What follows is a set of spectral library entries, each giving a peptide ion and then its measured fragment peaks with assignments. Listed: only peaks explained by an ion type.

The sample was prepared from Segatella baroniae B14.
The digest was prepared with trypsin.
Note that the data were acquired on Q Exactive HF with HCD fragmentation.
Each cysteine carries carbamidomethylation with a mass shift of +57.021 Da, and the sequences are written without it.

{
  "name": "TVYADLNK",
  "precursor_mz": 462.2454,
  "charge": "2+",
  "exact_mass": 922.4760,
  "mz_array": [136.076, 173.128, 86.097, 129.102, 201.123, 723.367, 147.113, 350.135, 261.155, 72.081, 84.081, 235.107, 560.307, 374.240, 207.113, 74.061, 489.266, 130.086],
  "intensity_array": [100.0, 85.3, 42.3, 19.3, 17.0, 14.3, 12.3, 11.6, 10.5, 10.5, 8.6, 5.7, 5.4, 5.3, 5.3, 5.1, 4.5, 4.4],
  "label": ["immonium Y", "a(2)", "immonium L/I", "y(1)-18", "b(2)", "y(6)", "y(1)", "YAD internal", "y(2)", "immonium V", "immonium K-17", "YA internal", "y(5)", "y(3)", "YA-28 internal", "a(1)", "y(4)", "y(1)-17"]
}
How sure: almost certain